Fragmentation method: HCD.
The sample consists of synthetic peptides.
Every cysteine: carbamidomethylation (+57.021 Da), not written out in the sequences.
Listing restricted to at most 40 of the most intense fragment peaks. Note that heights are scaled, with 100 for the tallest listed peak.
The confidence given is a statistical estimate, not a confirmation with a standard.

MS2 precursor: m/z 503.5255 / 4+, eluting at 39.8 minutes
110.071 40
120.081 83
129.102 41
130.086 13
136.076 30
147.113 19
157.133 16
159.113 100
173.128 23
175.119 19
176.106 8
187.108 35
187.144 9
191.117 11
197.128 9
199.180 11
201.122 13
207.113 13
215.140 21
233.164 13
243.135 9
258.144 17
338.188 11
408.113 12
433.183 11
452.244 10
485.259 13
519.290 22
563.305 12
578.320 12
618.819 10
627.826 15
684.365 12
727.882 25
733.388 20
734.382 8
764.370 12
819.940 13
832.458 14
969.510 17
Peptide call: SVSVAISLEGVHVVDSREK
Assignment confidence: confident, 99%
Mods: none
Explained intensity: 63%
Backbone bonds with an ion: 11 of 18
Observed mass: 2010.073 Da
What each peak is: 147.113 -> y1, 519.290 -> y4, 733.388 -> y6, 832.458 -> y7, 969.510 -> y8, 485.259 -> y8^2+, 563.305 -> y10^2+, 627.826 -> y11^2+, 684.365 -> y12^2+, 727.882 -> y13^2+, 819.940 -> y15^2+, 187.108 -> b2, 129.102 -> y1-18, 130.086 -> y1-17, 258.144 -> y2-18, 618.819 -> y11-18^2+, 159.113 -> a2, 173.128 -> internal IS-28, 201.122 -> internal IS, 215.140 -> internal LE-28, 243.135 -> internal LE, 110.071 -> imm. H